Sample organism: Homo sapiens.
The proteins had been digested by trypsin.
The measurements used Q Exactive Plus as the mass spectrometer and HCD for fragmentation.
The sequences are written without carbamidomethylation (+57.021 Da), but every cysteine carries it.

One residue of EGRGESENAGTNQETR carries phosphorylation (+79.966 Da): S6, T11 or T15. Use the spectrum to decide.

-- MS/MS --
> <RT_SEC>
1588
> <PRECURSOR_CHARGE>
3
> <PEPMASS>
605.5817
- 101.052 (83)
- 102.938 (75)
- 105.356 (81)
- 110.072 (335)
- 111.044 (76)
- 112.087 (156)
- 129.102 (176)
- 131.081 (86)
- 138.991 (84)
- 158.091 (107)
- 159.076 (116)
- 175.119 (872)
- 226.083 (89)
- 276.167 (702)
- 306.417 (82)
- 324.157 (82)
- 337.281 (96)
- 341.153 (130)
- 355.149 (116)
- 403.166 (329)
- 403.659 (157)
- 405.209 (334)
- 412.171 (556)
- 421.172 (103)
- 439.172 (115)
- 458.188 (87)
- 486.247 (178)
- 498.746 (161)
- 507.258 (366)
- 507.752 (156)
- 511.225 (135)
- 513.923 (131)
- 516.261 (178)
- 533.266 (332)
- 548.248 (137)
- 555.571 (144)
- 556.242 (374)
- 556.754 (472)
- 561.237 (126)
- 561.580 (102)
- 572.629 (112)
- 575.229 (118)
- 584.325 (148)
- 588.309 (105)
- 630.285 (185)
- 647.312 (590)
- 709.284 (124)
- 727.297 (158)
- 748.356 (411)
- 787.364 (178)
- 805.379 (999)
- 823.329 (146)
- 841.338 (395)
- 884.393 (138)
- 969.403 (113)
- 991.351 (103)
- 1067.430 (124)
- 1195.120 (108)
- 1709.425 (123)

The modification is located at S6, i.e. EGRGES(ph)ENAGTNQETR. y6 at 748.356 and y7 at 805.379: consistent with S6, not with T11. S6, not T15, is consistent with y2 at 276.167, y5 at 647.312 and y7 at 805.379.

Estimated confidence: 99%
Matched peaks: [(805.38, "y7"), (175.12, "y1"), (276.17, "y2"), (647.31, "y5"), (748.36, "y6"), (841.34, "b8-H3PO4"), (405.21, "y3"), (533.27, "y4"), (630.29, "y5-NH3"), (787.36, "y7-H2O"), (727.30, "b7-H3PO4"), (112.09, "imm(R-NH3)"), (511.23, "b5-H2O"), (159.08, "a2"), (969.40, "b10-H3PO4"), (158.09, "y1-NH3"), (421.17, "b8-H3PO4(2+)"), (324.16, "y5(2+)")]